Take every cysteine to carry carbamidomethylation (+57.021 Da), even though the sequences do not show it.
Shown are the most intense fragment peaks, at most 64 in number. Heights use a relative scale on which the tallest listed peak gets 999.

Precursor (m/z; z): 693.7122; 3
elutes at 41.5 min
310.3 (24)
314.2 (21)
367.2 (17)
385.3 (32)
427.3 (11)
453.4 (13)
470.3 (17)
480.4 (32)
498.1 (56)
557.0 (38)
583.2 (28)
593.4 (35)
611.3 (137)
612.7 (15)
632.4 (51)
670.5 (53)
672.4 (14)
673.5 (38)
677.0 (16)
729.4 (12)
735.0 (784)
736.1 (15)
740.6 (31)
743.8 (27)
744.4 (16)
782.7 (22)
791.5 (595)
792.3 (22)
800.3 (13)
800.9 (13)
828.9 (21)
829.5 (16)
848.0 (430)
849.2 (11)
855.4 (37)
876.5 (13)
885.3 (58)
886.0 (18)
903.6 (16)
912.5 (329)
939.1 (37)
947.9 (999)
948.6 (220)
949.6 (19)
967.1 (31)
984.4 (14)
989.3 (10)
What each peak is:
y16^2: 947.9
y12^2: 735.0
y13^2: 791.5
y14^2: 848.0
y15^2: 912.5
b6: 611.3
b5: 498.1
y9^2: 557.0
y7: 855.4
y16-H2O^2: 939.1
b4: 385.3
b17^2: 967.1
y6: 740.6
y2: 310.3
Peptide: ALAEILPMQKEDFIGIYK
Conf.: 0.99
Molecular formula: C97H155N21O27S; Theoretical neutral mass: 2078.1122 Da; Precursor error: +1.2 ppm; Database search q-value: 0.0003; Residues the ladder does not order: A1-L2, P7-Q9, K10-E11, F13-I16

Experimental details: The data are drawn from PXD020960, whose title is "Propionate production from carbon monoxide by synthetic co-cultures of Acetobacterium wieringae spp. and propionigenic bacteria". The study covers Acetobacterium wieringae and Anaerotignum neopropionicum DSM 3847. The study asks how a synthetic co-culture of the carboxydotrophic acetogen Acetobacterium wieringae strain JM and the propionigenic Anaerotignum neopropionicum converts carbon monoxide into propionate. Co-cultures grown on CO with acetate were sampled for proteomics at the acetogenic phase (day 4) and at later propionigenic phases (days 11 and 15); gel lanes were cut into slices and measured separately. Sample details: strain: Acetobacterium wieringae strain JM + Anaerotignum neopropionicum DSM 3847; material: cell pellet; treatment: carbon monoxide with 20 mM acetate; medium: basal medium with 1 mM formate, 0.1 g/L yeast extract, 20 mM acetate, CO/N2/CO2 (50:30:20) headspace; time: day 4; extract: SDS lysate, in-gel trypsin digest; fraction: gel slice 1. Enzyme used for proteolysis: trypsin. Setup: LTQ Orbitrap, CID. Fragment m/z values are accurate only to about 0.5.